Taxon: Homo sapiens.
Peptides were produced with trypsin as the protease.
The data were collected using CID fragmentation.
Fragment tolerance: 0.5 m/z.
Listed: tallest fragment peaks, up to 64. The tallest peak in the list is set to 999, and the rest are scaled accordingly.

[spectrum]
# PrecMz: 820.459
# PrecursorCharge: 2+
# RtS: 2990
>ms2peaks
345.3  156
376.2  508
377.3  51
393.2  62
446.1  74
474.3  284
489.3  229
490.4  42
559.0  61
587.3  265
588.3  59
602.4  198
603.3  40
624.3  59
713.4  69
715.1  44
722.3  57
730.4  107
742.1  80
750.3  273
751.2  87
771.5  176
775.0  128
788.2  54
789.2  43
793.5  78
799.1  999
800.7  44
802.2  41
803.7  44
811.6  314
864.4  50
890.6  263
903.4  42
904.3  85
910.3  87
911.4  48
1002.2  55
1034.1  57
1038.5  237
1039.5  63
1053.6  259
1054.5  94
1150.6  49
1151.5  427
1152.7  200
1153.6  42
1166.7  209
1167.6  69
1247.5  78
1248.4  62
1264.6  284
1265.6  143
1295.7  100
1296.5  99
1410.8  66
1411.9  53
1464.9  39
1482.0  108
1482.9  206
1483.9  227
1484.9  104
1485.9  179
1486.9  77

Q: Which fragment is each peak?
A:
- y1, 376.2
- b7, 1151.5
- prec-H2O 2+, 811.6
- b2, 474.3
- b8, 1264.6
- b4, 750.3
- b3, 587.3
- y5, 890.6
- y6, 1053.6
- b6, 1038.5
- y2, 489.3
- y7, 1166.7
- b7 isotope, 1152.7
- y3, 602.4
- b1, 345.3
- b8 isotope, 1265.6
- y4, 730.4
- y8, 1295.7
- y8 isotope, 1296.5
- y6 isotope, 1054.5
- b4 isotope, 751.2
- b5, 910.3
- b8-NH3, 1247.5
- a2, 446.1
- y4-NH3, 713.4
- y7 isotope, 1167.6
- b6 isotope, 1039.5
- b8-NH3 isotope, 1248.4
- b3 isotope, 588.3
- a4, 722.3
- y1 isotope, 377.3
- b5 isotope, 911.4
- y2 isotope, 490.4
- y3 isotope, 603.3

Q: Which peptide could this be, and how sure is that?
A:
* [TMT6plex]-DELYC[Carbamidomethyl]QLIK[TMT6plex] (0.99)

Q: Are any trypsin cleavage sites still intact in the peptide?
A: No missed sites.